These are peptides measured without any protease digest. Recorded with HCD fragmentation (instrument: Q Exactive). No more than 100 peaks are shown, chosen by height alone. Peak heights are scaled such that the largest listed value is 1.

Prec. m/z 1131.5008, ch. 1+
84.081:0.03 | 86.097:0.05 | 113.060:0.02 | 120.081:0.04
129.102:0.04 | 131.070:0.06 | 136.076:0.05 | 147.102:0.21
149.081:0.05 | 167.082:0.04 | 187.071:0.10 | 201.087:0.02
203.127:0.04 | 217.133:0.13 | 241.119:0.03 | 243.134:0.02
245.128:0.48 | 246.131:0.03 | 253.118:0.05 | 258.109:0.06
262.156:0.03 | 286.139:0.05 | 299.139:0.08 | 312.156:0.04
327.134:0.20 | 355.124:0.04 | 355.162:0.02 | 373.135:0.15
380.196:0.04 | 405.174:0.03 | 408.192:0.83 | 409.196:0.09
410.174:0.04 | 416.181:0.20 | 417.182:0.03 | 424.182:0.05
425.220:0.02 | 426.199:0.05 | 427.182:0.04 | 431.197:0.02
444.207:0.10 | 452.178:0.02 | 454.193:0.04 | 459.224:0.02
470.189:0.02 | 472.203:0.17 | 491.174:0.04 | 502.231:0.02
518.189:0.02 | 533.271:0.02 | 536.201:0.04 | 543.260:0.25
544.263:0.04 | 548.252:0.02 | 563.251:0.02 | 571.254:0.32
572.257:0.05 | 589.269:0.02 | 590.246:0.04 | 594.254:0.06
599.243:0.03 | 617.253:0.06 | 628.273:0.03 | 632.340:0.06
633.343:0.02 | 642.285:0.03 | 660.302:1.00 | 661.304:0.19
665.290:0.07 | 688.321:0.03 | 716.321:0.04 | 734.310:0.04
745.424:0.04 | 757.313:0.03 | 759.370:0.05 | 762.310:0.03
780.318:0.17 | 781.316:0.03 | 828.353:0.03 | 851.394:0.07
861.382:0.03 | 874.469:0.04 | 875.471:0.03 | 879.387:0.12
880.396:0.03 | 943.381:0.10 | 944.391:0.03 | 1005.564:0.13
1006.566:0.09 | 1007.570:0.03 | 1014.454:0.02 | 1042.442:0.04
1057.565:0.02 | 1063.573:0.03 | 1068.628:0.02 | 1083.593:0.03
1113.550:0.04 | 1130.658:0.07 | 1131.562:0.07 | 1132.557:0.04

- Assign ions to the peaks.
  - 253.118: y2 +YA
- 416.181: y3 +Y
- 563.251: y4 +F
- 660.302: y5 +P
- 759.370: y6 +V
- 187.071: b2 +GE
- 258.109: b3 +A
- 373.135: b4 +D
- 472.203: b5 +V
- 716.321: b7 +PF
- 879.387: b8 +Y
- 1042.442: b9 +Y
- 454.193: b5-H2O
- 861.382: b8-H2O
- 444.207: a5
- 851.394: a8
- 1014.454: a9
- 286.139: internal-ADV
- 312.156: internal-DVP
- 408.192: internal-PFY
- 459.224: internal-DVPF
- 571.254: internal-PFYY
- 120.081: imm. F
- 136.076: imm. Y
- 409.196: internal-PFY iso1
- 417.182: y3 iso1
- 572.257: internal-PFYY iso1
- 661.304: y5 iso1
- 880.396: b8 iso1

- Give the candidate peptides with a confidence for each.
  {"GEADVPFYYA": "near certain"}

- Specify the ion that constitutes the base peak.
  The peak at m/z 660.302 belongs to y5, i.e. the last 5 residues (PFYYA), charge 1+.

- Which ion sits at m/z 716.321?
  m/z: 716.321 | Ion: b7 | Description: the first 7 residues (GEADVPF), charge 1+